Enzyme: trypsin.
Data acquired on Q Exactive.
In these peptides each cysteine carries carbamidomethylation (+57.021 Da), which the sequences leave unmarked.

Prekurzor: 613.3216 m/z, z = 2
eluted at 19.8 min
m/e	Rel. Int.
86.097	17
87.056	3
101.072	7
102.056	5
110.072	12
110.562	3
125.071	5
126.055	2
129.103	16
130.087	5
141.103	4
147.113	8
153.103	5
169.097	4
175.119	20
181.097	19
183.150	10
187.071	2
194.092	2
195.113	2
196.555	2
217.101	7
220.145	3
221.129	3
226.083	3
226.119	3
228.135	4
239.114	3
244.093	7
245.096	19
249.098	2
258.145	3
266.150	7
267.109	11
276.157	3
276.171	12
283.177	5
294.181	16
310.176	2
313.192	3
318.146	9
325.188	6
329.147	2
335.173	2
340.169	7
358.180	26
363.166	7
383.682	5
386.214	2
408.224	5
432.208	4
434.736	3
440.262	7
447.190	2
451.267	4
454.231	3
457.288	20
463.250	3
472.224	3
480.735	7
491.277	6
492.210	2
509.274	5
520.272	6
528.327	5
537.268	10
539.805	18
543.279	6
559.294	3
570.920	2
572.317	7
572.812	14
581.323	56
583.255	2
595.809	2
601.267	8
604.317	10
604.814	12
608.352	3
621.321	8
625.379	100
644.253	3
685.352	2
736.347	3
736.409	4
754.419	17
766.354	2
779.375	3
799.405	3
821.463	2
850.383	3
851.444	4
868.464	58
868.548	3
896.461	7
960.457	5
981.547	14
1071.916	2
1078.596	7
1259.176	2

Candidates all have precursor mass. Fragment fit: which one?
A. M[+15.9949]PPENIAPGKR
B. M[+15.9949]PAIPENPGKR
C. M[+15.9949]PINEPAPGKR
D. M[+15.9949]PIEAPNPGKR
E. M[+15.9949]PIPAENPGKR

C

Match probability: 99%
What each peak is:
  175.119 y1
  457.288 y4
  528.327 y5
  625.379 y6
  313.192 y6++
  754.419 y7
  868.464 y8
  434.736 y8++
  981.547 y9
  491.277 y9++
  1078.596 y10
  539.805 y10++
  245.096 b2
  358.180 b3
  472.224 b4
  601.267 b5
  440.262 y4-NH3
  608.352 y6-NH3
  736.409 y7-H2O
  851.444 y8-NH3
  181.097 b2-CH4SO
  294.181 b3-CH4SO
  340.169 b3-H2O
  408.224 b4-CH4SO
  537.268 b5-CH4SO
  583.255 b5-H2O
  217.101 a2
  581.323 precursor-CH4SO++
  604.317 precursor-H2O++
  604.814 precursor-NH3++
  141.103 int. PA-CO
  169.097 int. PA
  226.083 int. NE-H2O
  226.119 int. APG
  228.135 int. IN
  244.093 int. NE
  266.150 int. PAP
  283.177 int. PGK
  325.188 int. PIN
  451.267 int. PAPGK
  454.231 int. PINE
  86.097 immonium L/I
  87.056 immonium N
  102.056 immonium E